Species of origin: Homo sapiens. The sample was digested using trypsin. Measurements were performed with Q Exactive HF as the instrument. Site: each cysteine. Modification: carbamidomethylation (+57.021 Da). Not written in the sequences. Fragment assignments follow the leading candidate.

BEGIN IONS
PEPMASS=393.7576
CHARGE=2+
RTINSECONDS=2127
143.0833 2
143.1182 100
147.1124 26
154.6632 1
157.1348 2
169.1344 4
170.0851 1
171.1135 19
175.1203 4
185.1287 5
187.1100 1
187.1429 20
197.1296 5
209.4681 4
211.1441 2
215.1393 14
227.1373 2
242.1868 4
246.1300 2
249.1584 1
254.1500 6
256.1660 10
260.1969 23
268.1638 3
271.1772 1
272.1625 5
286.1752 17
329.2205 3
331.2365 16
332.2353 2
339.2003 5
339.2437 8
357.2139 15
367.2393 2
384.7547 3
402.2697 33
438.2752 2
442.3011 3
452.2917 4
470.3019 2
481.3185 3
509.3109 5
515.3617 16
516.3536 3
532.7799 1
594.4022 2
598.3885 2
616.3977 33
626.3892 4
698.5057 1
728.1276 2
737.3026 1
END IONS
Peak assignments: a2 at 143.12 | y6 at 616.40 | y4 at 402.27 | y1 at 147.11 | y2 at 260.20 | int(LT-CO) at 187.14 | b2 at 171.11 | int(TLA) at 286.18 | y5 at 515.36 | y3 at 331.24 | int(TLAA) at 357.21 | int(LT) at 215.14 | int(LAA) at 256.17 | b3-H2O at 254.15 | int(LA) at 185.13 | b3 at 272.16 | int(LT-H2O) at 197.13 | b6-H2O at 509.31 | y2-H2O at 242.19 | int(TLA-H2O) at 268.16 | precursor-H2O(2+) at 384.75 | b4-H2O at 367.24 | y6-H2O at 598.39 | int(AA) at 143.08 | int(LA-CO) at 157.13 | b5-H2O at 438.28
Possible identities:
1. GLTLAALK	firm, 99%
Modified residues: none | Molecular formula: C36H67N9O10 | Explained intensity: 85% | Species: Homo sapiens | Precursor neutral mass: 785.501 Da